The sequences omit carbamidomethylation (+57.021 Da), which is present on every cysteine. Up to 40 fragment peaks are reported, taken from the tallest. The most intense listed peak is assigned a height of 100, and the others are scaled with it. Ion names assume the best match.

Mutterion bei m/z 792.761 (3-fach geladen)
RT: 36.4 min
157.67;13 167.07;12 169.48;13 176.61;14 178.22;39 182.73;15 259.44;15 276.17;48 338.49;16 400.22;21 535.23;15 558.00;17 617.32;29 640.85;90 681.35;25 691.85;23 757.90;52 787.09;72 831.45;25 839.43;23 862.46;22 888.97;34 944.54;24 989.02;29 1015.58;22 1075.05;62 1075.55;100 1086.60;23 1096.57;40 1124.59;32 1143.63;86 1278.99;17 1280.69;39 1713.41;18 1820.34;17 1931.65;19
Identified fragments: 276.17: y2 +TR; 831.45: y7; 944.54: y8 +L; 1015.58: y9 +A; 1086.60: y10 +A; 1143.63: y11 +G; 1280.69: y12 +H; 640.85: y12++; 757.90: y14++ +PH; 839.43: y15++ +Y; 888.97: y16++ +V; 989.02: y18++ +TV; 1075.05: y20++ +GD; 1124.59: y21++ +V; 400.22: b4; 862.46: b8; 1096.57: b10 +PH; 617.32: b11++ +H; 681.35: b13++ +GA; 787.09: p-NH3+++; 1075.55: y20++ iso1
Call: KVGDTVVYPHHGAALIEAIETR - 99%
Elemental formula: C106H170N30O32; Backbone bonds with an ion: 13 of 21; From protein: RNA polymerase-binding transcription factor CarD (carD, A0R561); Location: 4-25; Species: Mycolicibacterium smegmatis; Precursor neutral mass: 2375.261 Da; Termini: one end was not made by the enzyme

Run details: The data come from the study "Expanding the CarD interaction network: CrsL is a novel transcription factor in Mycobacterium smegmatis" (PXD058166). The analysed material came from Mycolicibacterium smegmatis. Sample conditions: material: cells; genotype: CarD-FLAG; treatment: anhydrotetracycline induction; dose: 1 ng/mL anhydrotetracycline; time: exponential phase (6 h); medium: Middlebrook 7H9 with 0.2% glycerol and 0.05% Tween 80; extract: anti-FLAG immunoprecipitation eluate. Protein cleavage by trypsin. MS/MS on Orbitrap Fusion Lumos, fragmentation by HCD.